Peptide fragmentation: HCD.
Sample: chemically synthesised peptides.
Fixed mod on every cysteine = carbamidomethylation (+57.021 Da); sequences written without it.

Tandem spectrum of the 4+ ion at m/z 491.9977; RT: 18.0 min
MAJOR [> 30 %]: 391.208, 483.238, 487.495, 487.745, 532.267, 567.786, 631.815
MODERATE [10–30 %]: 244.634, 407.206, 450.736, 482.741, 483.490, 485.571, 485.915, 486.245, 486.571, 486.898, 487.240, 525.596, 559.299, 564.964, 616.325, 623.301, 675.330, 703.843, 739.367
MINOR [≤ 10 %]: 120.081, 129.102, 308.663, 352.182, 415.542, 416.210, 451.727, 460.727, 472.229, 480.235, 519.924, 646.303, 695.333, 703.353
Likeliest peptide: HGPVPAGSQAYSPGREAQR
Posterior probability: 0.90
Also possible: none found
Elemental formula: C83H129N29O27
Calculated mass: 1963.9613 Da
Error: +0.2 ppm
Explained intensity: 70%
Backbone bonds with an ion: 8 of 18
Labelled peaks:
450.736 y8++
532.267 y9++
567.786 y10++
631.815 y11++
675.330 y12++
703.843 y13++
739.367 y14++
525.596 y15+++
391.208 b4
244.634 b5++
559.299 b6
616.325 b7
308.663 b7++
703.353 b8
352.182 b8++
416.210 b9++
451.727 b10++
623.301 y11-NH3++
695.333 y13-NH3++
407.206 b9-H2O++
487.495 prec-H2O++++
487.745 prec-NH3++++